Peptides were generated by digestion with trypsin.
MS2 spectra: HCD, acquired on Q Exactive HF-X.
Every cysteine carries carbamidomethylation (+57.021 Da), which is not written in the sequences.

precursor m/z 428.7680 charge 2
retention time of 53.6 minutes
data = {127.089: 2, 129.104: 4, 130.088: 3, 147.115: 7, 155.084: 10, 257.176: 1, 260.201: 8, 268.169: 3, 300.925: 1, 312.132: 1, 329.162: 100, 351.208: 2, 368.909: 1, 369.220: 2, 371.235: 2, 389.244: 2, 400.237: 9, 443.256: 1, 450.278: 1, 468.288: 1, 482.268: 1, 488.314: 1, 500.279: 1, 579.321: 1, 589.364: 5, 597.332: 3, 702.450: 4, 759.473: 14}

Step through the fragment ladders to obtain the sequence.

Precursor neutral mass is 855.521 Da (m/z 428.7680, charge state 2+).

y ions: C-terminus first, starting mass water plus a proton (19.018):
y1 147.115: +128.097 = K
y2 260.201: +113.086 = L/I
y3 389.244: +129.043 = E
y4 488.314: +99.070 = V
y5 589.364: +101.050 = T
y6 702.450: +113.086 = L/I
y7 759.473: +57.023 = G
Gap between the last y ion and the whole peptide (MH+): 97.06 = P

With a proton (1.007) as the starting point, the b ladder from the N-terminus reads:
b2 155.084: +154.077 = a mass that would fit G + P
b3 268.169: +113.085 = L/I
b4 369.220: +101.051 = T
b5 468.288: +99.068 = V
b6 597.332: +129.044 = E
The whole peptide (MH+ - H2O) lies 241.19 above the last b ion, matching a mass that would fit K + L/I

Spectrum assigned to PGLTVEIK (calc. 855.507 Da). These steps cannot tell L from I.

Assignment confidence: very high, 99%
Peak identities: 127.09 a2; 129.10 y1-H2O; 130.09 y1-NH3; 147.12 y1; 155.08 b2; 260.20 y2; 268.17 b3; 351.21 b4-H2O; 369.22 b4; 371.24 y3-H2O; 389.24 y3; 443.26 internal-LTVE; 450.28 b5-H2O; 468.29 b5; 488.31 y4; 579.32 b6-H2O; 589.36 y5; 597.33 b6; 702.45 y6; 759.47 y7